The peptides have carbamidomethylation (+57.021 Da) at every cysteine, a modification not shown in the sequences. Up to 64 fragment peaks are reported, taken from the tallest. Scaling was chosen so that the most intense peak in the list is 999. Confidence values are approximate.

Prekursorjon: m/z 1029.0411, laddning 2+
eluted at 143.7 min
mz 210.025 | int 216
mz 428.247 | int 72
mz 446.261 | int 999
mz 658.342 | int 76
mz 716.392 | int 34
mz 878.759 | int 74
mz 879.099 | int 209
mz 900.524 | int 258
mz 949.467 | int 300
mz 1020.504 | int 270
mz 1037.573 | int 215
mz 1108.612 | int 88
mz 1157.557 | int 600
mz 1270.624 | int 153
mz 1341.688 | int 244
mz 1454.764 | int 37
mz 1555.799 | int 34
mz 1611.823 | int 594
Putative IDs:
  MKLETLAIHAGFSPDPTTK: about even
  MKLETLALHAGFSPDPTTK: about even
Assignments, taking the likeliest candidate: 446.261 is y4, 658.342 is y6, 949.467 is y9, 1020.504 is y10, 1157.557 is y11, 1270.624 is y12, 1341.688 is y13, 1454.764 is y14, 1555.799 is y15, 716.392 is b6, 900.524 is b8, 1037.573 is b9, 1108.612 is b10, 1611.823 is b15, 428.247 is y4-H2O

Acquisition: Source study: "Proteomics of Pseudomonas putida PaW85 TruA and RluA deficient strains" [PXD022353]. organism=Pseudomonas putida KT2440. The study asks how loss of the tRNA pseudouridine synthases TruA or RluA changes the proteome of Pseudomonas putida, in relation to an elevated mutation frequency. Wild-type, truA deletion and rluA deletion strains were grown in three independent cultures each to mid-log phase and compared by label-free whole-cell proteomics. Experimental condition: strain: PaW85 (KT2440 isogenic); material: whole cells; genotype: wild type; medium: M9 glucose + casamino acids; time: mid-log phase. Proteolysis: trypsin. The mass spectrometer was LTQ Orbitrap XL.